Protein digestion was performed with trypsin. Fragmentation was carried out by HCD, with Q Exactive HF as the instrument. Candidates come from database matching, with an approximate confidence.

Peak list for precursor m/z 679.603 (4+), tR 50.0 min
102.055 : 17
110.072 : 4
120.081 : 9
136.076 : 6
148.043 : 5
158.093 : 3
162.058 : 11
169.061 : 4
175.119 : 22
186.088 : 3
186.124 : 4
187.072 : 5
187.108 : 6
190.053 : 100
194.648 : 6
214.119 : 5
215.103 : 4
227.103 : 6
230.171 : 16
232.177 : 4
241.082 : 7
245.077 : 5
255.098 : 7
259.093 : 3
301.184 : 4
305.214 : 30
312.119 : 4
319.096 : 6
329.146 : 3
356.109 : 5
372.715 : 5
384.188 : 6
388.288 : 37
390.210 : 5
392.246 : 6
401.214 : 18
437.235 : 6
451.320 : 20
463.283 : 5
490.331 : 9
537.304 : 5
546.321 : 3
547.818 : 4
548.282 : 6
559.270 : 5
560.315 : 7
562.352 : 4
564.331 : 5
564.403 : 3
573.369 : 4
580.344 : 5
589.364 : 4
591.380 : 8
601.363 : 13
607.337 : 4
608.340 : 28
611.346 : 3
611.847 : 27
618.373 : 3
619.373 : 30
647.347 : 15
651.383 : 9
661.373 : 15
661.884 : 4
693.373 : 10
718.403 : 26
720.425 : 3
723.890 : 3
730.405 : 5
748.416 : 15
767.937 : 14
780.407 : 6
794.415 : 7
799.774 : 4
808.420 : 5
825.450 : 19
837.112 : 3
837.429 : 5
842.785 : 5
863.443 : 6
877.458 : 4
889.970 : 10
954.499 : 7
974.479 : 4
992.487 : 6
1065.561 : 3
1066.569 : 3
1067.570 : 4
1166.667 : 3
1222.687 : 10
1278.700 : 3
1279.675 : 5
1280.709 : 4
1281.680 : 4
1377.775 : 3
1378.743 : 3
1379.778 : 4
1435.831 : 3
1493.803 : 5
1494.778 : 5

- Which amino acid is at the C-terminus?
  Arginine (R)

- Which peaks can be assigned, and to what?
  y1 = 175.119; y3 = 401.214; y4 = 548.282; y6^2 = 547.818; y8 = 1222.687; y8^2 = 611.847; y10^2 = 718.403; y11^2 = 767.937; y12^2 = 825.450; y13^2 = 889.970; y14^2 = 954.499; y16^3 = 799.774; y17^3 = 842.785; b1 = 190.053; b2 = 319.096; b4 = 808.420; y1-NH3 = 158.093; y3-NH3 = 384.188; b2-CH4SO = 255.098; b3-CH4SO = 312.119; a1 = 162.058; int(DVN) = 329.146; int(EGK(+304.21)-H2O) = 601.363; int(EGK(+304.21)) = 619.373; int(EGK(+304.21)E) = 748.416; Imm-E = 102.055; Imm-F = 120.081; intact tag = 305.214

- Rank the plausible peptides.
  (+42.01)-M(+15.99)EGK(+304.21)EEDVNVGANK(+304.21)FPER, probability 99%

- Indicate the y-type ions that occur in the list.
  y1, y3, y4, y6, y8, y10, y11, y12, y13, y14, y16 and y17.

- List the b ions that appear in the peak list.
  b1, b2 and b4.

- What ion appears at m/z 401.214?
  Ion y3 is the peak at m/z 401.214: the last 3 residues (PER), charge 1+.